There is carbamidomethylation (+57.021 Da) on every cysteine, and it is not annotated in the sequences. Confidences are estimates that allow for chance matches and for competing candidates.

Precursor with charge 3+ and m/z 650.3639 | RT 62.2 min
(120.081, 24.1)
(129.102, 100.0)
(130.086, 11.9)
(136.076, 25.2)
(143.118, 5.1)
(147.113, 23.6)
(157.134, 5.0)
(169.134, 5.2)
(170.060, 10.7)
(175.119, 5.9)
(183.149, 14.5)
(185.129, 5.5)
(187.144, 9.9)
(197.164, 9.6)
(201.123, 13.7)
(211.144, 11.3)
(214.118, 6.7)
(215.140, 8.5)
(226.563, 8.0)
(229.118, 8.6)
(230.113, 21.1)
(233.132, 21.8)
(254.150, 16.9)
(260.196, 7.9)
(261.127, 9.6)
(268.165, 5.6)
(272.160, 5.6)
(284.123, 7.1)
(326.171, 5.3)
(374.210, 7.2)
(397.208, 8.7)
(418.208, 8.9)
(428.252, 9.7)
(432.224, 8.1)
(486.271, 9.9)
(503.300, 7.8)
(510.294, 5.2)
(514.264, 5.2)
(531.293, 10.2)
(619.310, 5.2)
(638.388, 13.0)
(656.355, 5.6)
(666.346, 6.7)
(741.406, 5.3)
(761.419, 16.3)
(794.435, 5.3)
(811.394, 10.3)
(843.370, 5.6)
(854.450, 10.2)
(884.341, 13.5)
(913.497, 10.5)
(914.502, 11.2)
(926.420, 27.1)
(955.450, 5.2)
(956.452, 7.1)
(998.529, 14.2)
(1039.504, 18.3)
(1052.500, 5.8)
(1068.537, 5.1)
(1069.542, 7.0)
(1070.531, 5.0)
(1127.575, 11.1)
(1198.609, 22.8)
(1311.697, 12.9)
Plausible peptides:
* KIADPIIAEGFKDQYLK (prob. 0.99)
Mods: none
Formula: C91H145N21O26
Theoretical neutral mass: 1948.0670 Da
Mass error: +1.5 ppm
Share of listed intensity explained: 47%
Backbone bonds with an ion: 10 of 16
Protein: Response regulator containing a CheY-like receiver domain and an HD-GYP domain (Ferpe_1882, H9UEI8)
Location: 224-240
Organism: Fervidobacterium pennivorans
Measured neutral mass: 1948.070 Da
Order taken from the database: K1-I2, A3-D4, P5-I6, G10-F11, D13-Y15
Peak assignments: y1-H2O+ = 129.102, Imm-Y = 136.076, Imm-F = 120.081, y1+ = 147.113, y10+ = 1198.609, b5-H2O++ = 254.150, y13++ = 761.419, y8+ = 998.529, b6+ = 638.388, y11+ = 1311.697, y1-NH3+ = 130.086, y9+ = 1127.575, y15++ = 854.450, b4+ = 428.252, internal-IADP = 397.208, y2+ = 260.196, internal-ADP = 284.123, y5+ = 666.346, y11++ = 656.355, internal-DPI = 326.171, y6+ = 794.435
Probable second peptide in the scan: M[Oxidation]LIDSYLESGR/2 at m/z 650.32, with y1+ = 175.119, b2+ = 261.127, b3+ = 374.210, y7+ = 811.394, y8+ = 926.420, y9+ = 1039.504

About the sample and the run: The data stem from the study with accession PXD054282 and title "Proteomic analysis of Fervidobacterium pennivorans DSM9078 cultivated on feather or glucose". The analysed material came from Fervidobacterium pennivorans DSM 9078. Recorded for this sample: strain: DSM 9078; genome: CP003260. Enzyme used for proteolysis: trypsin. Source instrument: Orbitrap Exploris 480.